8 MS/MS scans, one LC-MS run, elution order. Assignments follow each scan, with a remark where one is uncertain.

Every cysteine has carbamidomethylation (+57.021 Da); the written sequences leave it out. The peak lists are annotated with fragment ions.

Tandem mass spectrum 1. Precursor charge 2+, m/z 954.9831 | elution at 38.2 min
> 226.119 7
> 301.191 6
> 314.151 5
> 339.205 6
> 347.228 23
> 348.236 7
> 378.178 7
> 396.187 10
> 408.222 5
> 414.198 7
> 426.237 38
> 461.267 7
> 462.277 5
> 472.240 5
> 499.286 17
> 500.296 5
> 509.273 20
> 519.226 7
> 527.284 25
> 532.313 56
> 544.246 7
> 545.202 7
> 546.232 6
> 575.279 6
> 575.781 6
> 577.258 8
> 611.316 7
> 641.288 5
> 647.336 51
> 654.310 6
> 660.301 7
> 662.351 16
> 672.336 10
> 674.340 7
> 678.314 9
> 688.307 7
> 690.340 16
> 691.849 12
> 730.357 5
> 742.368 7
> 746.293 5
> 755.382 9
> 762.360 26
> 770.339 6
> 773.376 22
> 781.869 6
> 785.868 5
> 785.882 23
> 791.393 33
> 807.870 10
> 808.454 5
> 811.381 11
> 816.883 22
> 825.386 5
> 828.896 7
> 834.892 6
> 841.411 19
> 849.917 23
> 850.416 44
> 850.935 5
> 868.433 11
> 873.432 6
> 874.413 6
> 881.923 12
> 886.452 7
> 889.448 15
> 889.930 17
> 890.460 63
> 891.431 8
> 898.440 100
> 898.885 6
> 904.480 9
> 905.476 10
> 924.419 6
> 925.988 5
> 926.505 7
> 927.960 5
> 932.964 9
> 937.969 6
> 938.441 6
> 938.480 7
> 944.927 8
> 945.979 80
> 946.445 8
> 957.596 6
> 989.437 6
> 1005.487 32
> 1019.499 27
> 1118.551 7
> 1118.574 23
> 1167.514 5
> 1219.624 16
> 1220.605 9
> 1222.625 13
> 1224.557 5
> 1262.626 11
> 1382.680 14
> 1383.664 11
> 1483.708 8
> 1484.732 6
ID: no reliable match

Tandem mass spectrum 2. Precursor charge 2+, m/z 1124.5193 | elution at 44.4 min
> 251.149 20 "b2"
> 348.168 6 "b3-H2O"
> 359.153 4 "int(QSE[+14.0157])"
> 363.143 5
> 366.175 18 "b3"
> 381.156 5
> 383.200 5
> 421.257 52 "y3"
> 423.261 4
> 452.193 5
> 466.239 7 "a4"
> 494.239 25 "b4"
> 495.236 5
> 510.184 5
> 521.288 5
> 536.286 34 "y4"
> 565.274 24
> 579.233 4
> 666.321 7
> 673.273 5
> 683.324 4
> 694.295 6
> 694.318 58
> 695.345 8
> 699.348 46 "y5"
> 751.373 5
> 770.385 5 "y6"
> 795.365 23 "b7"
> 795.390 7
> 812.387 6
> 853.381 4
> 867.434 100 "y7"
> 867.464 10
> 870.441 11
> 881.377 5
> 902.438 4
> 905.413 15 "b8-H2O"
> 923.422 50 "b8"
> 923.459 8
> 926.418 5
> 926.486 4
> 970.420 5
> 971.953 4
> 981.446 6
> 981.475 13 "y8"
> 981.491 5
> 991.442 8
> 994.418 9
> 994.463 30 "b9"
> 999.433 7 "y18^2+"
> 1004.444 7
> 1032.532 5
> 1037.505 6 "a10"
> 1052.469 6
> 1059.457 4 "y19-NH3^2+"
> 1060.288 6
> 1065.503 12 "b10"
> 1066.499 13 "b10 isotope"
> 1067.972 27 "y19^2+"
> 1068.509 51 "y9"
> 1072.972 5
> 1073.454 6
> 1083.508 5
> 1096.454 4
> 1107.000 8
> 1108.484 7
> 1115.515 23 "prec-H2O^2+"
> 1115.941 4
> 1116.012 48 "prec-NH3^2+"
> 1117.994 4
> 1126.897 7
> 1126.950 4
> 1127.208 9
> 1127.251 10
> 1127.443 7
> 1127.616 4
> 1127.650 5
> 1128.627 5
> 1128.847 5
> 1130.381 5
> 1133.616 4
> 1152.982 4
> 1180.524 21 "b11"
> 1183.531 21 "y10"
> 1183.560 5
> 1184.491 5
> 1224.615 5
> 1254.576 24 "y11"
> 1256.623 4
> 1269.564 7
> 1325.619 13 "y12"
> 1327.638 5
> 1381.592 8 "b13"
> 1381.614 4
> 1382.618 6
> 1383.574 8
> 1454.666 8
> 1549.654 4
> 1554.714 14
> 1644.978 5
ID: LHDQSE[+14.0157]AQAADSNPAYDFVR - 0.85
Precursor error: +2.1 ppm

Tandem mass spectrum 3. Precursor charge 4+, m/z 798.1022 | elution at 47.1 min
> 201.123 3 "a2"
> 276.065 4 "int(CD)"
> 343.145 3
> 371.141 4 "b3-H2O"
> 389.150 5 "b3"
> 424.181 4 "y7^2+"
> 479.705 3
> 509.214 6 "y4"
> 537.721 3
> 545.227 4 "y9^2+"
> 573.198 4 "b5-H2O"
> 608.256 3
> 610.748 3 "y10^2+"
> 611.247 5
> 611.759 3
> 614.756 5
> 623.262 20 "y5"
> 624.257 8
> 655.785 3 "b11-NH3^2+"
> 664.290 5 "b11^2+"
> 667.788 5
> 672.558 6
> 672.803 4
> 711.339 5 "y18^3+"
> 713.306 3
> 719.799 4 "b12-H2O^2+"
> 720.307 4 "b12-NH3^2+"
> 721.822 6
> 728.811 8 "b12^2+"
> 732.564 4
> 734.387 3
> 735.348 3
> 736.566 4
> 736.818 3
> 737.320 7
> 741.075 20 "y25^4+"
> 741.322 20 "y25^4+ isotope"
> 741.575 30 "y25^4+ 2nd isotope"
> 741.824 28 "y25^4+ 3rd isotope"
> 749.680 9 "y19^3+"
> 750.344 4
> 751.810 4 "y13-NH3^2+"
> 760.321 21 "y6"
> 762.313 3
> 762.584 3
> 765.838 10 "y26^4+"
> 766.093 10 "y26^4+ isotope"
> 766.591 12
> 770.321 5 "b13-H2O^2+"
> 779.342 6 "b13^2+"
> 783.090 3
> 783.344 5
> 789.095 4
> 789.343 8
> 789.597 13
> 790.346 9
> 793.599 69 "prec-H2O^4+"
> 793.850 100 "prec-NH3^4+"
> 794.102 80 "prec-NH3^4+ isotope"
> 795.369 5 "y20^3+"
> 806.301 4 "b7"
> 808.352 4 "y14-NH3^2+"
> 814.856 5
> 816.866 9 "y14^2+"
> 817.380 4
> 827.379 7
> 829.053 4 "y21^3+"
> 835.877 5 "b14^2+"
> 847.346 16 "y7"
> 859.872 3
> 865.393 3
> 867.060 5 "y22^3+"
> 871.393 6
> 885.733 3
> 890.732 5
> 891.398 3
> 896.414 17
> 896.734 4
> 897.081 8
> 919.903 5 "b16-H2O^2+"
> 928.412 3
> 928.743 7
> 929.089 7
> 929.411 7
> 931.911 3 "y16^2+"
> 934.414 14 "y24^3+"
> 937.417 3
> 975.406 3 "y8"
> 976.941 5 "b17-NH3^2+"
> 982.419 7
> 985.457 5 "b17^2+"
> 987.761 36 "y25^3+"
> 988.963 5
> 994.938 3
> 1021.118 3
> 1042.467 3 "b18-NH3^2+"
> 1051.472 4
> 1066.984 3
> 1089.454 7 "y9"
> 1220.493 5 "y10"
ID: Q[+0.9840]VCDSNTHDRLETLGELMNQSHNSCSR - 0.75; QVCDSN[+0.9840]THDRLETLGELMNQSHNSCSR - 0.20

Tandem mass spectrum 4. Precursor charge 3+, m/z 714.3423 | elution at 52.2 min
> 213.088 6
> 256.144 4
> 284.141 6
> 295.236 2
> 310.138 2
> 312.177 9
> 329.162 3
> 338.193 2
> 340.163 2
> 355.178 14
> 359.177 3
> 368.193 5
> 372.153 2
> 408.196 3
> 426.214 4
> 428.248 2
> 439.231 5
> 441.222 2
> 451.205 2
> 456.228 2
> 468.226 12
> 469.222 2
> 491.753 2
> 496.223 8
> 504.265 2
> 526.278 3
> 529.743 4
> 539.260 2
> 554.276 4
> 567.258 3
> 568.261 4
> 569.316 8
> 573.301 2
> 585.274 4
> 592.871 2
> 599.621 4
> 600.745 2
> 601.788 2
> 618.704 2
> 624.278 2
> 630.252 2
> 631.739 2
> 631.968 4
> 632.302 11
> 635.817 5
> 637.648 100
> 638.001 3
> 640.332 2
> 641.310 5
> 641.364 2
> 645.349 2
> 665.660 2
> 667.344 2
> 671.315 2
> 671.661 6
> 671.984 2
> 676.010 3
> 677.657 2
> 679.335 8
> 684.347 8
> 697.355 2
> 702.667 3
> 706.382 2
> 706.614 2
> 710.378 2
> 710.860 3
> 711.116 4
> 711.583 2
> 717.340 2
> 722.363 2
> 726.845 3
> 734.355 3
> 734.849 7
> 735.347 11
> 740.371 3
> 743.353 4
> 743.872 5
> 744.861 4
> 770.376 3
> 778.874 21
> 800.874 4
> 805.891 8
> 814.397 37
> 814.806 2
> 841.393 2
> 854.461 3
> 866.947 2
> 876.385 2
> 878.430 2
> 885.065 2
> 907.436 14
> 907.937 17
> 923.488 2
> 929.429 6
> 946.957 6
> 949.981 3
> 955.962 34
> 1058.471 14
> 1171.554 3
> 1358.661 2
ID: not identified

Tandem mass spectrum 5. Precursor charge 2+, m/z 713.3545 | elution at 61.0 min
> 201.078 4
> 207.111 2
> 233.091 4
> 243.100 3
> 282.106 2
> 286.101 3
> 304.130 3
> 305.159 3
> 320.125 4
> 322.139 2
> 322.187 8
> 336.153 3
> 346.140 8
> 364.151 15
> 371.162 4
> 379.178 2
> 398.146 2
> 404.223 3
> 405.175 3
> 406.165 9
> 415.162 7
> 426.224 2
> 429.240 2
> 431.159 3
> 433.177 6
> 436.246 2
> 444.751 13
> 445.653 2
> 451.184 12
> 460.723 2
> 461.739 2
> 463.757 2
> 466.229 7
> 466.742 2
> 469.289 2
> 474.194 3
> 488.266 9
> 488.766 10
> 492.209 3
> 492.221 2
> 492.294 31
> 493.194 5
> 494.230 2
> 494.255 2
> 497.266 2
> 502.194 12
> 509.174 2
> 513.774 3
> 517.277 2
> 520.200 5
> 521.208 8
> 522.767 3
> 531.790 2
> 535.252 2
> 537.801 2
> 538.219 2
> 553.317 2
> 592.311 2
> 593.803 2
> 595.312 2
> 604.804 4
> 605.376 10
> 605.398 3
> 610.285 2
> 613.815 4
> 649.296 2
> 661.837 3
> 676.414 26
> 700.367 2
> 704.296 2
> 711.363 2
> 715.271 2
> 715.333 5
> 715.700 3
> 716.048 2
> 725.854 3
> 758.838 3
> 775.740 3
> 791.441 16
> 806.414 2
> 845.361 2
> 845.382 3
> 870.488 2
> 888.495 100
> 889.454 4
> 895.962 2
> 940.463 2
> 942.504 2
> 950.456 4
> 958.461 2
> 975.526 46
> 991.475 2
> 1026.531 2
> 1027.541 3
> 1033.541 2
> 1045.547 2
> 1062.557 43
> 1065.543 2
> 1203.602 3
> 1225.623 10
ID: no reliable match

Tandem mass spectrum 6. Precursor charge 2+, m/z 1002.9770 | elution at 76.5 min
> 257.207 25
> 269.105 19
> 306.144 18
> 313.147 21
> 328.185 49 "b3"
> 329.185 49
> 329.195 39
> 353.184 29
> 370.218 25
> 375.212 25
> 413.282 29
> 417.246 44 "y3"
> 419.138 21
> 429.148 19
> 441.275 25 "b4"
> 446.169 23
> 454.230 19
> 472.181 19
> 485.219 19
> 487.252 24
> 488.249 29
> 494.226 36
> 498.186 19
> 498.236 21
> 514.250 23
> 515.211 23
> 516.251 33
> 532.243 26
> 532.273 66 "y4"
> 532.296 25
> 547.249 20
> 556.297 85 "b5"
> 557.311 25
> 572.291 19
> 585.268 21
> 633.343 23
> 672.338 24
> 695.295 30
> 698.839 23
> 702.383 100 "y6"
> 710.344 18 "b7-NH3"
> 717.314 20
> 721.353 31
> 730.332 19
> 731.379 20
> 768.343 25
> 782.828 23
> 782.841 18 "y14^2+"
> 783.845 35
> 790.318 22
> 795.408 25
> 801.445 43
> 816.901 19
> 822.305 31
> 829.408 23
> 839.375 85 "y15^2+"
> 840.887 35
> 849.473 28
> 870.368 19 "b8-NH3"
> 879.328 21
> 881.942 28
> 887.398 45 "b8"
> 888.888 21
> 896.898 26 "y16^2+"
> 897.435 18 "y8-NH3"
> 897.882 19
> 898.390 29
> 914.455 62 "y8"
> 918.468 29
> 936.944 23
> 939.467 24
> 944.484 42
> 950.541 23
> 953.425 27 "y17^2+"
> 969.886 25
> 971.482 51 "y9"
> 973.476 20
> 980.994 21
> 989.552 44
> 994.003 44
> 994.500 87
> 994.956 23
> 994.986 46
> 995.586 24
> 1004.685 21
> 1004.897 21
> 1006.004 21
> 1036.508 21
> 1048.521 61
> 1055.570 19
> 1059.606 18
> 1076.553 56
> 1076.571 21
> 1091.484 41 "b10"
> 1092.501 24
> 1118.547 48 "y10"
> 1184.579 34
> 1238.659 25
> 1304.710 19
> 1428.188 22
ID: VLDLN[+0.9840]GNCFGPDGIDEIR - 0.98
Precursor error: +6.8 ppm

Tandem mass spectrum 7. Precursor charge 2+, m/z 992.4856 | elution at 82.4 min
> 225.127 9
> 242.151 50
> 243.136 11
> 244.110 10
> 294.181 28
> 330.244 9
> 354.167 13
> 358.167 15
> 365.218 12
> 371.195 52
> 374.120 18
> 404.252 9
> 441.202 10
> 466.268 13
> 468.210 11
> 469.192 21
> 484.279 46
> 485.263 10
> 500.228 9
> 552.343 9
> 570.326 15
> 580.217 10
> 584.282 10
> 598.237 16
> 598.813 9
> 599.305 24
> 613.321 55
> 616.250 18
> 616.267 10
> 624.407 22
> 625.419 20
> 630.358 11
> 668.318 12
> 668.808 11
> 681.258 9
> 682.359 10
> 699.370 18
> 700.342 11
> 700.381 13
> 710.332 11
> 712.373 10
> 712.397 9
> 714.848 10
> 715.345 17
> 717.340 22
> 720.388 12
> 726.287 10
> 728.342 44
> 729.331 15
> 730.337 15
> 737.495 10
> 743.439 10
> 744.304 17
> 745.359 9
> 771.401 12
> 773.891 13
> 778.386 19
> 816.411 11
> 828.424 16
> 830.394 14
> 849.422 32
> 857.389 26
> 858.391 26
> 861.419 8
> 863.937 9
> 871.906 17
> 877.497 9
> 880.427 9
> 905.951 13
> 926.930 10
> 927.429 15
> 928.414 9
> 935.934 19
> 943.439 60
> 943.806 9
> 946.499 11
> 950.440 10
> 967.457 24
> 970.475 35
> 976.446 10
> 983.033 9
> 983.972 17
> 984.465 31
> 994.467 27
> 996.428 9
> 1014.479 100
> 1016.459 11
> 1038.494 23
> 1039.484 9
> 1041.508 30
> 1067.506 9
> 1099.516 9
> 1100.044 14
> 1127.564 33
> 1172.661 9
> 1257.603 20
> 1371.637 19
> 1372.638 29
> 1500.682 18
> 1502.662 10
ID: unidentified

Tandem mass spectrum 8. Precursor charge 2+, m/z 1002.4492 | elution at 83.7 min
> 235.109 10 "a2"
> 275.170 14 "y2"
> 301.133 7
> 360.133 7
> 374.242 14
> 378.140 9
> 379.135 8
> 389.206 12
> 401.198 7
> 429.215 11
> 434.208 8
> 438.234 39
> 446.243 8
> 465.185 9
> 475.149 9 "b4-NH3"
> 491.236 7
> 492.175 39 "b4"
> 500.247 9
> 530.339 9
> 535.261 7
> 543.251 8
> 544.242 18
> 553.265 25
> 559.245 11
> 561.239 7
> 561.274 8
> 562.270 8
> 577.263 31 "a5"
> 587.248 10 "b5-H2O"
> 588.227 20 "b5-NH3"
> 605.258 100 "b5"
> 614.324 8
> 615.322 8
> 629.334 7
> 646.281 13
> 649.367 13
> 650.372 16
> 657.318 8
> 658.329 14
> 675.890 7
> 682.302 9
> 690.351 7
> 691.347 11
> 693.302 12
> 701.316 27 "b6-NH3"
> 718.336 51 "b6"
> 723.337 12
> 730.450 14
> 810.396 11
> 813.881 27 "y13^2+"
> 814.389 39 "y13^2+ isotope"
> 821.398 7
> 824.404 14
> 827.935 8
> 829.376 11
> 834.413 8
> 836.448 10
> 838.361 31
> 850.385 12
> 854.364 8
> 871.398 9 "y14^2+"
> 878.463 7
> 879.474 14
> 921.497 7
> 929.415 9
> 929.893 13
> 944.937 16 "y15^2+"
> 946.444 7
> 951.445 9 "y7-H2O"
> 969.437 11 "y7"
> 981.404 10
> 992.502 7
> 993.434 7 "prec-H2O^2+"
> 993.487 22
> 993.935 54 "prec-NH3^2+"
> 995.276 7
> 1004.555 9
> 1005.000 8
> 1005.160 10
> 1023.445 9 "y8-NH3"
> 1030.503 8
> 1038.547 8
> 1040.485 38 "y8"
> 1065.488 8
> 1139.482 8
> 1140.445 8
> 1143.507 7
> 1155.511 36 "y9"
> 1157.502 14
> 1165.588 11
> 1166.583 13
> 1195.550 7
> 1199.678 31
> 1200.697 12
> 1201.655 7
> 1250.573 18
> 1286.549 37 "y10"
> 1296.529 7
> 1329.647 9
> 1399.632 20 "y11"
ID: DFDNLIMDAM[+15.9949]RD[+14.0157]DFQK - 0.35; DFDNLIMDAM[+15.9949]RDD[+14.0157]FQK - 0.35; DFDNLIMDAM[+15.9949]R[+14.0157]DDFQK - 0.20

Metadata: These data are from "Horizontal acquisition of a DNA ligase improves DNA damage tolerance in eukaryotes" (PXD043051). The origin of the sample is Adineta vaga. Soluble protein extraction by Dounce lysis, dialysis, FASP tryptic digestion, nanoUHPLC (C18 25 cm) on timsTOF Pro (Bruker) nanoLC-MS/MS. The sample: material: whole animal soluble protein extract. The sample was digested using trypsin. Instrument: timsTOF Pro.